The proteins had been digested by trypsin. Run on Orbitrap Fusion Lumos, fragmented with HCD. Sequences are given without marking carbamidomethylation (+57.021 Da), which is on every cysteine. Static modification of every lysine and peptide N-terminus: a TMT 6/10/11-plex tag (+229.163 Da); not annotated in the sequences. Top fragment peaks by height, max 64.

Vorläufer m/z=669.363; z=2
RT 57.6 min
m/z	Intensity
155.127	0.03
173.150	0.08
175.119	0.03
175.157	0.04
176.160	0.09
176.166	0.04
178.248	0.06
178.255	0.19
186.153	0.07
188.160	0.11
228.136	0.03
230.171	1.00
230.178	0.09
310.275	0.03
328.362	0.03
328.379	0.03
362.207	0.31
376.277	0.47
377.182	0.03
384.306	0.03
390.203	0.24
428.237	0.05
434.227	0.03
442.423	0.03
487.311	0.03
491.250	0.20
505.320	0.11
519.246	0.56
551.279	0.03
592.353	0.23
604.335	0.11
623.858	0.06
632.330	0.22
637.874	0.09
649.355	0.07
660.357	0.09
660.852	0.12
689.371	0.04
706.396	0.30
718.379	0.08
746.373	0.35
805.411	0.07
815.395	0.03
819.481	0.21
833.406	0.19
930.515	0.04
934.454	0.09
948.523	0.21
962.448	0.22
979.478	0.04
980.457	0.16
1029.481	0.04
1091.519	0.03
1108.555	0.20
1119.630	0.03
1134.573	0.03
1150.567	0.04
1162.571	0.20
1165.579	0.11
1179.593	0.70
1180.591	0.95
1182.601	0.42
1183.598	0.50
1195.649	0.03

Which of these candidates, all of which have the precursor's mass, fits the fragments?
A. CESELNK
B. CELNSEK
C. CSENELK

Choose B, CELNSEK. Matched b and y ions by option: 6 for A, 12 for B and 4 for C.

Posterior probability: 99%
Interpreted peaks: 228.136 LN internal, 230.171 tag ion, 362.207 a1, 376.277 y1, 390.203 b1, 487.311 y2-18, 491.250 a2, 505.320 y2, 519.246 b2, 592.353 y3, 604.335 a3, 632.330 b3, 660.357 parent-18(2+), 660.852 parent-17(2+), 689.371 y4-17, 706.396 y4, 718.379 a4, 746.373 b4, 805.411 a5, 815.395 b5-18, 819.481 y5, 833.406 b5, 930.515 y6-18, 934.454 a6, 948.523 y6, 962.448 b6